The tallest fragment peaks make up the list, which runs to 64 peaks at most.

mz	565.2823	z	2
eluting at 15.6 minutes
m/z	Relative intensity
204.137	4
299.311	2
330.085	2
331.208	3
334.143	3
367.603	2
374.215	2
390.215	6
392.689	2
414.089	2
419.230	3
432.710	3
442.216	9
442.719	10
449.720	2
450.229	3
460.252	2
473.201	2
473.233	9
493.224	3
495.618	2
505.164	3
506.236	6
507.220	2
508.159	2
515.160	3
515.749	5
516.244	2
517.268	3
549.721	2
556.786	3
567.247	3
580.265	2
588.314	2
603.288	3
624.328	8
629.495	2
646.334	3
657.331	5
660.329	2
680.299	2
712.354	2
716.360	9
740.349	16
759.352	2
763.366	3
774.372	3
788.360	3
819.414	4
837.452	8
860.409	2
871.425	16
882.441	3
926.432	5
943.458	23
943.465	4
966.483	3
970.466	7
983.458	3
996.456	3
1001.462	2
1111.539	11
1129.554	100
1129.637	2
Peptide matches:
1. YEGRPHWGK (99%)
Mass error: +3.2 ppm; Cleavages seen: 7 of 8; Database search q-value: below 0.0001; Protein: FAD-linked oxidoreductase (CCNA_01277, A0A0H3C651); Measured neutral mass: 1128.550 Da; Residues the ladder does not order: G3-R4
Annotation: 204.137 y2; 390.215 y3; 624.328 y5; 837.452 y7; 419.230 y7^2; 966.483 y8; 506.236 b4; 603.288 b5; 740.349 b6; 926.432 b7; 983.458 b8; 712.354 a6; 1129.554 prec

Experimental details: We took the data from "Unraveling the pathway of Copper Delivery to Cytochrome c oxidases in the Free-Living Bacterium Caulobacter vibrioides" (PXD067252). Organism: Caulobacter vibrioides NA1000. The study examines how Caulobacter vibrioides delivers copper to its aa3-type and cbb3-type cytochrome c oxidases, including the roles of the FixI ATPase, the PccA chaperone, CtaG and the outer membrane receptor TccA. Label-free proteomics compared whole-cell proteomes of wild type and Cu-trafficking or oxidase mutants, and of cells grown aerobically or microaerobically in PYE medium. Sample details: strain: NA1000; material: whole cells. Digestion protease: trypsin. Run on timsTOF Pro.